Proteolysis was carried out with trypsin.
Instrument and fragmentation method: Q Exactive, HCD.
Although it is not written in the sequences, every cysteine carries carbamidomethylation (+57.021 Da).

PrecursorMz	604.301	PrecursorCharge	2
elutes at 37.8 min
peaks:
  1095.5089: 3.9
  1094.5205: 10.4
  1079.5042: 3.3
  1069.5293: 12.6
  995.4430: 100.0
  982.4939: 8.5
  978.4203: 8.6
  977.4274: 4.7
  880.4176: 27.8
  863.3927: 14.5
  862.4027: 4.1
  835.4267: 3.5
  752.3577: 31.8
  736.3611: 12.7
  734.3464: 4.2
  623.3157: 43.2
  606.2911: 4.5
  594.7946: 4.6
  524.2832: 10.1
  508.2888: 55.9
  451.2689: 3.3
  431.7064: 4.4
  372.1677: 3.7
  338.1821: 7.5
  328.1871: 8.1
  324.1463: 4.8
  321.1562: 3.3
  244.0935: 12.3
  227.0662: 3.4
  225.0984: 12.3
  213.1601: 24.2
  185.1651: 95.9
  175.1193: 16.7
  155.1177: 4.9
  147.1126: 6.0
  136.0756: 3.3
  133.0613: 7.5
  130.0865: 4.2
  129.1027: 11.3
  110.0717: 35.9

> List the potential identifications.
#1 LVDQEN[Deamidated]GLYR [confident]

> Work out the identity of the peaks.
175.1193 = y1+, 338.1821 = y2+, 451.2689 = y3+, 508.2888 = y4+, 623.3157 = y5+, 752.3577 = y6+, 880.4176 = y7+, 995.4430 = y8+, 1094.5205 = y9+, 213.1601 = b2+, 328.1871 = b3+, 321.1562 = y2-NH3+, 606.2911 = y5-NH3+, 734.3464 = y6-H2O+, 862.4027 = y7-H2O+, 863.3927 = y7-NH3+, 431.7064 = y7-H2O++, 977.4274 = y8-H2O+, 978.4203 = y8-NH3+, 185.1651 = a2+, 244.0935 = internal DQ, 136.0756 = immonium Y

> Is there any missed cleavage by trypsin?
Count: 0.